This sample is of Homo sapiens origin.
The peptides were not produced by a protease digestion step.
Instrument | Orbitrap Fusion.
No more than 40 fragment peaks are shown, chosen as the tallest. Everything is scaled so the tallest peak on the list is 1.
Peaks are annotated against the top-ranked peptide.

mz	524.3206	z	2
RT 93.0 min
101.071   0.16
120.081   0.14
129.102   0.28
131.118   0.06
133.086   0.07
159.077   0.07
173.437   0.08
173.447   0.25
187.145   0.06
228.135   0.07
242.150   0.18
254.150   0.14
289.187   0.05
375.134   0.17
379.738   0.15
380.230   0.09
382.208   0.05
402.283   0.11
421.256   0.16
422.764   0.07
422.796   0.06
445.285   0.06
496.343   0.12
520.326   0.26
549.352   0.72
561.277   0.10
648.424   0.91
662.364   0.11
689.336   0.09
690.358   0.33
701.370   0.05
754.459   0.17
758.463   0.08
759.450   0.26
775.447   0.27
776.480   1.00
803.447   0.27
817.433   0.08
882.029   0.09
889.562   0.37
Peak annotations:
- 402.283: y3 +VRK
- 549.352: y4 +F
- 648.424: y5 +V
- 776.480: y6 +Q
- 889.562: y7 +L
- 445.285: y7^2
- 159.077: b2 +GT
- 129.102: y1-18
- 759.450: y6-17
- 380.230: y6-17^2
- 254.150: b3-18
- 382.208: b4-18
- 228.135: int QV
- 242.150: int LQ
- 101.071: immonium Q
- 120.081: immonium F
First choice: GTLQVFVRK
Estimated confidence: 99%
Other contenders: none
PTMs: none | Calculated mass: 1046.6237 Da | Precursor error: +2.8 ppm | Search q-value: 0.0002 | Neutral mass: 1046.627 Da